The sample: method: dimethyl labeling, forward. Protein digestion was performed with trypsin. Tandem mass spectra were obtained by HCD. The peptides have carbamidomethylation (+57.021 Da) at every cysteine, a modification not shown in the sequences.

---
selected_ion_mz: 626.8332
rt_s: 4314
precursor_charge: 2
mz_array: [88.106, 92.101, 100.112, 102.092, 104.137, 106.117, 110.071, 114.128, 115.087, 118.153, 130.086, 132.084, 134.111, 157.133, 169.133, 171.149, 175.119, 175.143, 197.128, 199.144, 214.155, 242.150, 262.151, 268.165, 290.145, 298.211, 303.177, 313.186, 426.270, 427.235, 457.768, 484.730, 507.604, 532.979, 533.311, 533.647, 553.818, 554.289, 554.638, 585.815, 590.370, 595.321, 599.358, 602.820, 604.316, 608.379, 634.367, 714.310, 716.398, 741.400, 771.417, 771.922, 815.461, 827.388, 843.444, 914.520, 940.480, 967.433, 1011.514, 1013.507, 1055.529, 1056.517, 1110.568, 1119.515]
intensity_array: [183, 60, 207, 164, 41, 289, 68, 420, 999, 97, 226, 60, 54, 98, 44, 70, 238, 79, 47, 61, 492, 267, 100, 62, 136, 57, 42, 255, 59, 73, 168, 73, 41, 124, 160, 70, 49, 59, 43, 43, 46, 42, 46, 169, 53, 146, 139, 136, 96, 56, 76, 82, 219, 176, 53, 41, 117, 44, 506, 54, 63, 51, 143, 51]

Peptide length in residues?
10 residues.

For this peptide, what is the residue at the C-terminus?
R = arginine.

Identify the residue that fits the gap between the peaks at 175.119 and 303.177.
The two peaks differ by 128.058; this matches glutamine (Q), residue mass 128.059.

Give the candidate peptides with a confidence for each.
1) [Carbamyl]-VVAILCNHQR (99%)

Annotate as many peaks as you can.
110.071: Imm-H | 115.087: a1 | 175.119: y1 | 214.155: a2 | 242.150: b2 | 298.211: internal AIL | 303.177: y2 | 313.186: b3 | 426.270: b4 | 714.310: y5 | 827.388: y6 | 940.480: y7 | 1011.514: y8

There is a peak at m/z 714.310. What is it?
The ion y5 accounts for m/z 714.310: the last 5 residues (CNHQR), charge 1+.

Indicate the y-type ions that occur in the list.
y1, y2, y5, y6, y7 and y8.

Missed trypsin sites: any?
No site was missed.